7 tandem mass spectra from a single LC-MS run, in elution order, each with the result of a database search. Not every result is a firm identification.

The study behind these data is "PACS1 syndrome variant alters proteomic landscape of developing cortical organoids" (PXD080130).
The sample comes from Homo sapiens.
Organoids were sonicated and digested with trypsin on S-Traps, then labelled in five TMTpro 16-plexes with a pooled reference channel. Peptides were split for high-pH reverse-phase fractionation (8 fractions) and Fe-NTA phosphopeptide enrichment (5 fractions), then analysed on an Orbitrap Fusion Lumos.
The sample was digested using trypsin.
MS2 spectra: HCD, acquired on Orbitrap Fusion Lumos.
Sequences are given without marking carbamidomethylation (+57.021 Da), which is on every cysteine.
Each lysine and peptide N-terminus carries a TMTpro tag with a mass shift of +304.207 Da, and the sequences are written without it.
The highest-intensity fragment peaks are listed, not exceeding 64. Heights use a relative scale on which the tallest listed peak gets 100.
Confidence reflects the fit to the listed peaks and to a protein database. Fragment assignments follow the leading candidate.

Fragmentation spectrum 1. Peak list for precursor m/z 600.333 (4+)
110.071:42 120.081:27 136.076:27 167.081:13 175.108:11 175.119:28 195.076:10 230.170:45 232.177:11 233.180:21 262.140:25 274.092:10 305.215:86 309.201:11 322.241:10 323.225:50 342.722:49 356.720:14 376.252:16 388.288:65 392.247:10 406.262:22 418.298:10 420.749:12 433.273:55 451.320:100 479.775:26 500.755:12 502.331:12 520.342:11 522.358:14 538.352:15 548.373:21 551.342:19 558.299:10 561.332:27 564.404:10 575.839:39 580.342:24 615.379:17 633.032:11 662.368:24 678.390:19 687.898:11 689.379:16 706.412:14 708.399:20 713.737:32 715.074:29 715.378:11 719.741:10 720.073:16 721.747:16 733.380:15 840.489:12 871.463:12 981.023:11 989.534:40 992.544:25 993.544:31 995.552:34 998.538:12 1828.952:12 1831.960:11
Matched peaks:
451.320	y1
538.352	y2
376.252	b1
520.342	y2-H2O
706.412	y3-H2O
678.390	b3-NH3
479.775	b6-H3PO4^2
575.839	prec-H3PO4^4
136.076	immonium Y
305.215	cleaved tag
Likeliest peptide: AYRPPS(ph)GEKWSK, probability 90%
Explained intensity: 24%
Measured neutral mass: 2397.303 Da
Residues whose order the peaks leave open: Y2-W10

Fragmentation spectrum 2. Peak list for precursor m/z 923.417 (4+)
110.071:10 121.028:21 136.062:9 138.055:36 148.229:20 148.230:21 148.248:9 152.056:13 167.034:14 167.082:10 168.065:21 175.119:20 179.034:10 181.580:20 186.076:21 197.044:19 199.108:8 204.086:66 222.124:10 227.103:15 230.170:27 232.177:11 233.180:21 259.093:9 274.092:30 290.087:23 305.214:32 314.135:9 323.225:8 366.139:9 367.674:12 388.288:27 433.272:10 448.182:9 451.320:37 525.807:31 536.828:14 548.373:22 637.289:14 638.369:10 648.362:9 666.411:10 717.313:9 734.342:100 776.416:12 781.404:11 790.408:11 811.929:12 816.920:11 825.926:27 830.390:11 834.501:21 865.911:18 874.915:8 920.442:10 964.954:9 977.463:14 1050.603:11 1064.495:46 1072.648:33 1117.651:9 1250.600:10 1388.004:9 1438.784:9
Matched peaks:
175.119	y1
637.289	y7
734.342	y8
367.674	y8^2
920.442	y10
977.463	y11
1064.495	y12
1250.600	y14
874.915	b10^2
717.313	y8-NH3
1050.603	b4-H3PO4
525.807	b4-H3PO4^2
790.408	b9-H3PO4^2
830.390	b9-H2O^2
825.926	b10-H3PO4^2
865.911	b10-H2O^2
964.954	b12-H2O^2
314.135	internal PSE
305.214	cleaved tag
Likeliest peptide: EDKS(ph)PSEESAPTTS(ph)PESVSGSVPSSGSSGR, probability 50%; alternatively EDKS(ph)PSEESAPT(ph)TSPESVSGSVPSSGSSGR, probability 10%; alternatively EDKS(ph)PSEESAPTT(ph)SPESVSGSVPSSGSSGR, probability 10%; alternatively EDKS(ph)PS(ph)EESAPTTSPESVSGSVPSSGSSGR, probability 10%
Positional isomers that this scan does not fully resolve.
Measured neutral mass: 3689.639 Da

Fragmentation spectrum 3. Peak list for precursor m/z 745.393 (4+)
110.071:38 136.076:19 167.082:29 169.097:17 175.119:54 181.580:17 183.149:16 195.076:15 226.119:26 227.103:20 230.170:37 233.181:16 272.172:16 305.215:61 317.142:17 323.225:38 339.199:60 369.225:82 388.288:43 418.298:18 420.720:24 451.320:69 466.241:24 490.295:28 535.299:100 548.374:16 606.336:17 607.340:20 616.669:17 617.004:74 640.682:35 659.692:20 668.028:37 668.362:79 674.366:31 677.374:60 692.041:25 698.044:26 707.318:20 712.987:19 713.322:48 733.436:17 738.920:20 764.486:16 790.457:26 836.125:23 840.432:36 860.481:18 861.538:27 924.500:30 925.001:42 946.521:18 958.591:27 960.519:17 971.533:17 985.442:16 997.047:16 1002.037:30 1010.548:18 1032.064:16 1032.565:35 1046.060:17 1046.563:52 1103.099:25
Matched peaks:
175.119	y1
272.172	y2
369.225	y3
317.142	y5^2
339.199	b3^2
924.500	b14^2
616.669	b14^3
1010.548	b16^2
1046.060	b17^2
535.299	y5-H3PO4
606.336	y6-H3PO4
677.374	y7-H3PO4
790.457	y8-H3PO4
1002.037	b16-NH3^2
305.215	cleaved tag
925.001	b14^2 isotope
Likeliest peptide: TRDPTPRPPGLPEEATALAAPS(ph)PPR, probability 90%
Explained intensity: 33%
Measured neutral mass: 2977.543 Da
Residues whose order the peaks leave open: T1-D3, P4-E14, A15-T16, L18-A20, P21-S22

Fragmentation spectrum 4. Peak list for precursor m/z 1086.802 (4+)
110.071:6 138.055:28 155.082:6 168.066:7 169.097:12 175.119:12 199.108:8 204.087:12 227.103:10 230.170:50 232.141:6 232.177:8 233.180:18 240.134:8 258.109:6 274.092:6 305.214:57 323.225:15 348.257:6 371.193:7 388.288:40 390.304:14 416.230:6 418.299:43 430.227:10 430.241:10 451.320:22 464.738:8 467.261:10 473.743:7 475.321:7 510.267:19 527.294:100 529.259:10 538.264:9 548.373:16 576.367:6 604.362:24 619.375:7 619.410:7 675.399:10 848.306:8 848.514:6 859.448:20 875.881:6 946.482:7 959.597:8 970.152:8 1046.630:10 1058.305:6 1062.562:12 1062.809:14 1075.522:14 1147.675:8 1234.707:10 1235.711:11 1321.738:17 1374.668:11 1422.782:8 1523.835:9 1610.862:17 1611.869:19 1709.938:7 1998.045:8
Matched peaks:
175.119	y1
232.141	y2
430.241	y4
527.294	y5
959.597	y6
1046.630	y7
1147.675	y8
1234.707	y9
1321.738	y10
1422.782	y11
1523.835	y12
1610.862	y13
1709.938	y14
418.299	b1
475.321	b2
604.362	b3
675.399	b4
510.267	y5-NH3
859.448	b6-H3PO4
946.482	b7-H3PO4
1075.522	b8-H3PO4
1374.668	b11-H3PO4
390.304	a1
576.367	a3
199.108	internal PT
258.109	internal GEA
371.193	internal LADA
619.375	internal ADK
305.214	cleaved tag
1235.711	y9 isotope
1611.869	y13 isotope
Likeliest peptide: LGEAS(ph)DSELADADKASVASEVSTTSSTSKPPTGR, probability 95%
Explained intensity: 56%
Measured neutral mass: 4343.179 Da
Residues whose order the peaks leave open: S5-E20, P31-T32

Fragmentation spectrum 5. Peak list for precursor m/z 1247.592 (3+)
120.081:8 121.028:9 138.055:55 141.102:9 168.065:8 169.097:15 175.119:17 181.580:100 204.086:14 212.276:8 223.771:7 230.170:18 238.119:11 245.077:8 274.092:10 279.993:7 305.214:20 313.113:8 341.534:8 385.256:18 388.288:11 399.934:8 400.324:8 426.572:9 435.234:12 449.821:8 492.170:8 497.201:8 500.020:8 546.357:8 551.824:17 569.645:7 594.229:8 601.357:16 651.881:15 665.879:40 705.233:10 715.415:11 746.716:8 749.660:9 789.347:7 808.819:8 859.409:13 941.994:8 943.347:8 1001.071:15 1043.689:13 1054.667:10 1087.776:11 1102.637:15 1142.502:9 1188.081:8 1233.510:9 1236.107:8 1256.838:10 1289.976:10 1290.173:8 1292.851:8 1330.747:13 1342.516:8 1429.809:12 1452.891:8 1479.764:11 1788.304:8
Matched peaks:
175.119	y1
385.256	y3
1102.637	b4
551.824	b4^2
601.357	b5^2
1330.747	b6
665.879	b6^2
1429.809	b7
715.415	b7^2
859.409	y8-H3PO4
1233.510	y12-H3PO4
120.081	immonium F
305.214	cleaved tag
Likeliest peptide: KYSDVEVPASVTGYSFASDGDSGTCS(ph)PLR, probability 65%; alternatively KYSDVEVPASVTGYSFASDGDS(ph)GTCSPLR, probability 15%; alternatively KYSDVEVPASVTGYSFASDGDSGT(ph)CSPLR, probability 5%
Positional isomers that this scan does not fully resolve.
Measured neutral mass: 3739.754 Da

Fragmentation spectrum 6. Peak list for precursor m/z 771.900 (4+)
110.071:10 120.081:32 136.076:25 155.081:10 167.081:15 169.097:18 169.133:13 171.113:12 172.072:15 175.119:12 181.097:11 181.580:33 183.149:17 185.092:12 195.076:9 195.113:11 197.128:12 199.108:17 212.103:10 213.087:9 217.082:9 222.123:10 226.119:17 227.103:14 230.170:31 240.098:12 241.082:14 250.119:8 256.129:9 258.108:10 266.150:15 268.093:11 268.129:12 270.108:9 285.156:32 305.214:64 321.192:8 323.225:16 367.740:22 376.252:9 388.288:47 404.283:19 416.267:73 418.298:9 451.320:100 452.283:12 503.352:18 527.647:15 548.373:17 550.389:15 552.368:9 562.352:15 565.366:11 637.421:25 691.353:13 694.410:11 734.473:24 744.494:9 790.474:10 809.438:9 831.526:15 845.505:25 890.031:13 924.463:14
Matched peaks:
175.119	y1
790.474	y12^2
452.283	b1
565.366	b2
694.410	b3
809.438	b4
924.463	b5
120.081	immonium F
136.076	immonium Y
305.214	cleaved tag
Likeliest peptide: FLEDDTS(ph)DPTYTSALGGKIPIR, probability 30%; alternatively FLEDDTSDPT(ph)YTSALGGKIPIR, probability 20%; alternatively FLEDDTSDPTY(ph)TSALGGKIPIR, probability 15%; alternatively FLEDDT(ph)SDPTYTSALGGKIPIR, probability 15%
Positional isomers that this scan does not fully resolve.
Measured neutral mass: 3083.571 Da

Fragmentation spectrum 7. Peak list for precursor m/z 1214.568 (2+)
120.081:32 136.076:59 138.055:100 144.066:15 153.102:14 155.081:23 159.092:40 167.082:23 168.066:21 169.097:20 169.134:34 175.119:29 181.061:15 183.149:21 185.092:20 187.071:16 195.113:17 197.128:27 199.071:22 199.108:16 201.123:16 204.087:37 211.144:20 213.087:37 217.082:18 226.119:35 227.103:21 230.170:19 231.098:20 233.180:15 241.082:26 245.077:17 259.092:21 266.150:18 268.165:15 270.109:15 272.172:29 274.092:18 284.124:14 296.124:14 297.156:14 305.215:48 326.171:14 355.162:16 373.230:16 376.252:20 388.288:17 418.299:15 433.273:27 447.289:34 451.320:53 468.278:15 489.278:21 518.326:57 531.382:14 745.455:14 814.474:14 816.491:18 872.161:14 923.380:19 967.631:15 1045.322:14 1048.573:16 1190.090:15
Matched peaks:
175.119	y1
376.252	b1
447.289	b2
518.326	b3
745.455	b6
816.491	b7
305.215	cleaved tag
Likeliest peptide: AAAGGLAMLTS(ph)MRPTLCS(ph)R, probability 35%; alternatively AAAGGLAMLT(ph)SMRPTLCS(ph)R, probability 30%; alternatively AAAGGLAMLTSMRPT(ph)LCS(ph)R, probability 10%; alternatively AAAGGLAMLTS(ph)MRPT(ph)LCSR, probability 5%
Positional isomers that this scan does not fully resolve.
Measured neutral mass: 2427.121 Da